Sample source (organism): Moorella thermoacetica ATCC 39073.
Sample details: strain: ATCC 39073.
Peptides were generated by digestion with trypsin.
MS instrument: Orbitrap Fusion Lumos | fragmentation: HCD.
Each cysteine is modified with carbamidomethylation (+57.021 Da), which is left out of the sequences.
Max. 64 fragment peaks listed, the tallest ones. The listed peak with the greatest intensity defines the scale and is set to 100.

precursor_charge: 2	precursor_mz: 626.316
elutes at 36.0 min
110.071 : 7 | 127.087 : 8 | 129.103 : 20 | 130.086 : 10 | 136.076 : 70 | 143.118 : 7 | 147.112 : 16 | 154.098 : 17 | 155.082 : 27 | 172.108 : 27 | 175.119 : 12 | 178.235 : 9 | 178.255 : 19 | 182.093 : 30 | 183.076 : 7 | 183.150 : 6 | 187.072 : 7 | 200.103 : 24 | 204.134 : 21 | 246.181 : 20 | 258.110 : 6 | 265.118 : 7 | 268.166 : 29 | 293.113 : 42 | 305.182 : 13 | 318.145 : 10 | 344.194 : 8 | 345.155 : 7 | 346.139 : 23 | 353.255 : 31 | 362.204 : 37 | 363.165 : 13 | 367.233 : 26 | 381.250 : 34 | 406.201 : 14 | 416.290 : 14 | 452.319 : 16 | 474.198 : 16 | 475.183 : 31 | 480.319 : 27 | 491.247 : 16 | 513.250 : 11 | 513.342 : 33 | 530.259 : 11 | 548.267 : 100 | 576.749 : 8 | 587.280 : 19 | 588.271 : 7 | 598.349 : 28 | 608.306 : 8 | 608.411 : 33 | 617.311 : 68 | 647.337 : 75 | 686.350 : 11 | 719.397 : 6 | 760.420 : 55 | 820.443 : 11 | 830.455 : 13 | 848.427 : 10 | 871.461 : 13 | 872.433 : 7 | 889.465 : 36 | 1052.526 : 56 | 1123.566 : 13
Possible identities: {"QAYELVGEGTGK": "near certain"}
Modifications: none
Calculated mass: 1250.6143 Da
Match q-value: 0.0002
Protein match: Pyruvate ferredoxin oxidoreductase, gamma subunit (Moth_1924, Q2RH65)
Residues: 173-184
Organism: Moorella thermoacetica
Measured neutral mass: 1250.617 Da
Stretches of unproven order: none
Interpreted peaks:
110.071 : 7 = ? | 127.087 : 8 = ? | 129.103 : 20 = y1-H2O+ | 130.086 : 10 = y1-NH3+ | 136.076 : 70 = Y immonium | 143.118 : 7 = ? | 147.112 : 16 = y1+ | 154.098 : 17 = ? | 155.082 : 27 = ? | 172.108 : 27 = a2+ | 175.119 : 12 = ? | 178.235 : 9 = ? | 178.255 : 19 = ? | 182.093 : 30 = b2-H2O+ | 183.076 : 7 = b2-NH3+ | 183.150 : 6 = ? | 187.072 : 7 = int GE | 200.103 : 24 = b2+ | 204.134 : 21 = y2+ | 246.181 : 20 = ? | 258.110 : 6 = ? | 265.118 : 7 = int YE-CO | 268.166 : 29 = ? | 293.113 : 42 = int YE | 305.182 : 13 = y3+ | 318.145 : 10 = ? | 344.194 : 8 = y4-H2O+ | 345.155 : 7 = b3-H2O+ | 346.139 : 23 = b3-NH3+ | 353.255 : 31 = ? | 362.204 : 37 = y4+ | 363.165 : 13 = b3+ | 367.233 : 26 = ? | 381.250 : 34 = ? | 406.201 : 14 = ? | 416.290 : 14 = ? | 452.319 : 16 = ? | 474.198 : 16 = b4-H2O+ | 475.183 : 31 = b4-NH3+ | 480.319 : 27 = ? | 491.247 : 16 = y5+ | 513.250 : 11 = ? | 513.342 : 33 = ? | 530.259 : 11 = y6-H2O+ | 548.267 : 100 = y6+ | 576.749 : 8 = ? | 587.280 : 19 = b5-H2O+ | 588.271 : 7 = b5-NH3+ | 598.349 : 28 = ? | 608.306 : 8 = ? | 608.411 : 33 = ? | 617.311 : 68 = precursor-H2O++ | 647.337 : 75 = y7+ | 686.350 : 11 = b6-H2O+ | 719.397 : 6 = ? | 760.420 : 55 = y8+ | 820.443 : 11 = ? | 830.455 : 13 = ? | 848.427 : 10 = ? | 871.461 : 13 = y9-H2O+ | 872.433 : 7 = y9-NH3+ | 889.465 : 36 = y9+ | 1052.526 : 56 = y10+ | 1123.566 : 13 = y11+